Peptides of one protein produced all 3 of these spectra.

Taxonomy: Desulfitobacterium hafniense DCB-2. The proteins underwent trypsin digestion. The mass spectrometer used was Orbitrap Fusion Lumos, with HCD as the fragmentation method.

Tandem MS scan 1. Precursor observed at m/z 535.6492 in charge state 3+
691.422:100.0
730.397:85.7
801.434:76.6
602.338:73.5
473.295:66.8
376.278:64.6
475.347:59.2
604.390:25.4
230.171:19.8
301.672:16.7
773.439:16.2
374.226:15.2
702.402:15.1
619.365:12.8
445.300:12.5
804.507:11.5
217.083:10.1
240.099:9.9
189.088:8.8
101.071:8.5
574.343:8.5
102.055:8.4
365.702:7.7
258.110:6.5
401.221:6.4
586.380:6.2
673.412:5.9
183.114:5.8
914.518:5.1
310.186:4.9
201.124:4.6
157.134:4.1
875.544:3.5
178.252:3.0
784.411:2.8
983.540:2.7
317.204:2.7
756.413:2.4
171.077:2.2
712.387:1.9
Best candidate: [TMT6plex]-SGVEQAISEVK[TMT6plex]
ID confidence: 99%
Identified fragments:
y1 +K[TMT6plex]: 376.278
y2 +V: 475.347
y3 +E: 604.390
y4 +S: 691.422
y5 +I: 804.507
y6 +A: 875.544
b1 +[TMT6plex]-S: 317.204
b2 +G: 374.226
b3 +V: 473.295
b4 +E: 602.338
b5 +Q: 730.397
b6 +A: 801.434
b7 +I: 914.518
y3-H2O: 586.380
y4-H2O: 673.412
b5-H2O: 712.387
b6-NH3: 784.411
b8-H2O: 983.540
a3: 445.300
a4: 574.343
a5: 702.402
a6: 773.439
internal IS-H2O: 183.114
internal SE-CO: 189.088
internal IS: 201.124
internal SE: 217.083
internal EQ-H2O: 240.099
internal EQ: 258.110
immonium Q: 101.071
immonium E: 102.055
tag ion: 230.171

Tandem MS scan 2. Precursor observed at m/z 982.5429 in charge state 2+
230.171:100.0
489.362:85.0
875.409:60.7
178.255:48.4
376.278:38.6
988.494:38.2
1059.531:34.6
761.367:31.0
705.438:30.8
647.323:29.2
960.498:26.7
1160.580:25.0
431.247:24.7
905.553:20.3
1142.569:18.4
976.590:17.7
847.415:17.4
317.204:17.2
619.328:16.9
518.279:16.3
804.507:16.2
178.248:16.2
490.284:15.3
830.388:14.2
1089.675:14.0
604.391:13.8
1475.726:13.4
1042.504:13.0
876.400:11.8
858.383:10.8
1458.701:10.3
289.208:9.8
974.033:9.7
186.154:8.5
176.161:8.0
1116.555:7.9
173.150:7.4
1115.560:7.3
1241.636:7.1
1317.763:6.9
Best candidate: [TMT6plex]-SNSENNLATVTDLK[TMT6plex]
ID confidence: 99%
Identified fragments:
y1 +K[TMT6plex]: 376.278
y2 +L: 489.362
y3 +D: 604.391
y4 +T: 705.438
y5 +V: 804.507
y6 +T: 905.553
y7 +A: 976.590
y8 +L: 1089.675
y10 +NN: 1317.763
b1 +[TMT6plex]-S: 317.204
b2 +N: 431.247
b3 +S: 518.279
b4 +E: 647.323
b5 +N: 761.367
b6 +N: 875.409
b7 +L: 988.494
b8 +A: 1059.531
b9 +T: 1160.580
b12 +VTD: 1475.726
b6-NH3: 858.383
b8-NH3: 1042.504
b9-H2O: 1142.569
b10-H2O: 1241.636
b12-NH3: 1458.701
a1: 289.208
a3: 490.284
a4: 619.328
a6: 847.415
a7: 960.498
prec-NH3 2+: 974.033
tag ion: 230.171

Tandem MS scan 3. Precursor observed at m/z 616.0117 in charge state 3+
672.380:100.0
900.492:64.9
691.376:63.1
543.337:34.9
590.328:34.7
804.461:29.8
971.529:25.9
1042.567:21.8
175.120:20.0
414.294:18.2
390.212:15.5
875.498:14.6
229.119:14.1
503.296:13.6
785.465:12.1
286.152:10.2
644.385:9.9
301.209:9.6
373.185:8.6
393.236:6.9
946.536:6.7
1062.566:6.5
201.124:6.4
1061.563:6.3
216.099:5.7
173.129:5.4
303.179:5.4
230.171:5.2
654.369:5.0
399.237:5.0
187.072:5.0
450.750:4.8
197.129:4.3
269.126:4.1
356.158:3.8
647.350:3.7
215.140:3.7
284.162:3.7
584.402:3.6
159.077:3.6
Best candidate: [TMT6plex]-AIEEIDAALTSISQR
ID confidence: 99%
Identified fragments:
y1 +R: 175.120
y2 +Q: 303.179
y3 +S: 390.212
y4 +I: 503.296
y5 +S: 590.328
y6 +T: 691.376
y7 +L: 804.461
y8 +A: 875.498
y9 +A: 946.536
y10 +D: 1061.563
b1 +[TMT6plex]-A: 301.209
b2 +I: 414.294
b3 +E: 543.337
b4 +E: 672.380
b5 +I: 785.465
b6 +D: 900.492
b7 +A: 971.529
b8 +A: 1042.567
y2-NH3: 286.152
y3-NH3: 373.185
b4-H2O: 654.369
a4: 644.385
internal DA-CO: 159.077
internal SI-CO: 173.129
internal DA: 187.072
internal LT-H2O: 197.129
internal SI: 201.124
internal LT: 215.140
internal SQ: 216.099
internal ID: 229.119
tag ion: 230.171
y10 isotope: 1062.566

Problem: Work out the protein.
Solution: Methyl-accepting chemotaxis sensory transducer with Cache sensor (Dhaf_3478, B8FQ35).

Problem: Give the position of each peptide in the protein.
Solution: AIEEIDAALTSISQR (342-356), SGVEQAISEVK (394-404), SNSENNLATVTDLK (573-586).

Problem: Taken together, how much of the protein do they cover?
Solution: The coverage comes to 40 of 594 residues, or 7%.